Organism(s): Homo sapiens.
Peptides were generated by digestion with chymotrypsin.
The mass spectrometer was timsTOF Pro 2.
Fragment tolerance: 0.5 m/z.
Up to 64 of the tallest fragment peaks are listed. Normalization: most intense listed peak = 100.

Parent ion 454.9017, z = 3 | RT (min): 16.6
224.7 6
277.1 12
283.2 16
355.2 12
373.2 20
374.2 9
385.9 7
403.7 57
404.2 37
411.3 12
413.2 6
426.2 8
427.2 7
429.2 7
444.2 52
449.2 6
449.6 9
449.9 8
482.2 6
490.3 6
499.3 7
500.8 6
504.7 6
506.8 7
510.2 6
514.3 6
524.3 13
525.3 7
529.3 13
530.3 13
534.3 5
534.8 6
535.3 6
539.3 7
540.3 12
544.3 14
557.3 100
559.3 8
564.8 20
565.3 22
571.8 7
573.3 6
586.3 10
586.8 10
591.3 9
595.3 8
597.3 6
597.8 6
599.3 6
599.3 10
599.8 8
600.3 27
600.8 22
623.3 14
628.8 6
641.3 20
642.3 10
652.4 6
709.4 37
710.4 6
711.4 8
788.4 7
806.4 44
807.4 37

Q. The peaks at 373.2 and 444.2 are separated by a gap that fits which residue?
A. The match is alanine (A): gap 71.0, residue mass 71.0.

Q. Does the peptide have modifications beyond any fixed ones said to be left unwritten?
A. Nope.

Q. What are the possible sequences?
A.
1. KEDALPGQKTEF (confident, 99%)

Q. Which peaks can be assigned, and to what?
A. 524.3 = y4+, 652.4 = y5+ +Q, 709.4 = y6+ +G, 806.4 = y7+ +P, 403.7 = y7++, 373.2 = b3+ +KED, 444.2 = b4+ +A, 557.3 = b5+ +L, 711.4 = b7+ +PG, 534.8 = b10++ +QKT, 599.3 = b11++ +E, 277.1 = y2-H2O+, 788.4 = y7-H2O+, 544.3 = y10-H2O++, 426.2 = b4-H2O+, 539.3 = b5-H2O+, 540.3 = b5-NH3+, 411.3 = b8-H2O++, 529.3 = a5+, 355.2 = y6++ or b3-H2O+, 710.4 = y6+ iso1